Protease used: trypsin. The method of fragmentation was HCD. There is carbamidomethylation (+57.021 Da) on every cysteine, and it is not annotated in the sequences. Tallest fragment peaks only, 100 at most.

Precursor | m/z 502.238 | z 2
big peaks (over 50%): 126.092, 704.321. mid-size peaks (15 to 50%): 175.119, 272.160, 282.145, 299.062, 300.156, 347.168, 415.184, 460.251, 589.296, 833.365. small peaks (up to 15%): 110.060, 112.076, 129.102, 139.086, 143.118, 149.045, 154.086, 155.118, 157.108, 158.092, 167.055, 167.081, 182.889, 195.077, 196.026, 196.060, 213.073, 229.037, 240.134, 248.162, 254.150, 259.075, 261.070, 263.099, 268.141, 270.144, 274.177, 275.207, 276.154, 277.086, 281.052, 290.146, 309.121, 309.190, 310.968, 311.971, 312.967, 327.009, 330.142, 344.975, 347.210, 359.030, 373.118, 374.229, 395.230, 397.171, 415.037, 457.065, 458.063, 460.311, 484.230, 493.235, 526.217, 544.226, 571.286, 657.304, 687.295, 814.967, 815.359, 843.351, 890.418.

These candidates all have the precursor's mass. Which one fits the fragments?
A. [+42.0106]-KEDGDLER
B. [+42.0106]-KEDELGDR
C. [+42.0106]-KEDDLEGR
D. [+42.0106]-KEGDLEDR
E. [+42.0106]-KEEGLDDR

Option B: [+42.0106]-KEDELGDR. In terms of matched b and y ions, the counts are 6 for A, 11 for B, 6 for C, 6 for D and 6 for E.

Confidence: confident
Annotation:
175.119  y1+
290.146  y2+
347.168  y3+
460.251  y4+
589.296  y5+
704.321  y6+
833.365  y7+
300.156  b2+
415.184  b3+
544.226  b4+
657.304  b5+
157.108  y1-H2O+
158.092  y1-NH3+
330.142  y3-NH3+
571.286  y5-H2O+
687.295  y6-NH3+
815.359  y7-H2O+
282.145  b2-H2O+
397.171  b3-H2O+
526.217  b4-H2O+
143.118  a1+
272.160  a2+
493.235  parent-H2O++